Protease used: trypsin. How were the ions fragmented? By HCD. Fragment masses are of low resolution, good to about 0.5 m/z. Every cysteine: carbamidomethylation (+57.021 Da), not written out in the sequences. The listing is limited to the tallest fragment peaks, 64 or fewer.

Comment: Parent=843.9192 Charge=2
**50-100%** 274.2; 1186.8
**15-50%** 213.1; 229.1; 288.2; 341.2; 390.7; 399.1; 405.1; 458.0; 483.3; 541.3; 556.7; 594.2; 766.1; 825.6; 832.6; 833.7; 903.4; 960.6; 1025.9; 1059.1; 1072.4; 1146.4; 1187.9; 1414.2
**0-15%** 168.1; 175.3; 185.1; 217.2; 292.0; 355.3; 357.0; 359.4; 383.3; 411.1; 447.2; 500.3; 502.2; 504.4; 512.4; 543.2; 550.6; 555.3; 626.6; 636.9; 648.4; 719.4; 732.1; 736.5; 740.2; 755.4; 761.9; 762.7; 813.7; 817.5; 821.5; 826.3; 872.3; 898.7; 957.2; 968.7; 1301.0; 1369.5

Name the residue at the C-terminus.
Arginine, symbol R.

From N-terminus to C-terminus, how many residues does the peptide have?
16 residues long.

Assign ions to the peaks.
175.3 y(1)+ | 217.2 b(2)+ | 274.2 b(3)+ | 359.4 a(4)+ | 405.1 y(3)+ | 483.3 b(5)-H2O+ | 504.4 y(4)+ | 594.2 y(11)++ | 832.6 y(8)+ | 833.7 y(8)+ isotope | 960.6 y(9)+ | 1186.8 y(11)+ | 1187.9 y(11)+ isotope | 1301.0 y(12)+

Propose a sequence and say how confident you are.
1. TDGLNPEQAGVTVTER | confident

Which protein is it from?
Dihydrolipoyl dehydrogenase (DR_2370, Q9RRW5), residues 275 to 290.

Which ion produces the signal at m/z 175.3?
m/z 175.3 represents y(1)+, namely the last residue (R), charge 1+.

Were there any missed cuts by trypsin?
No.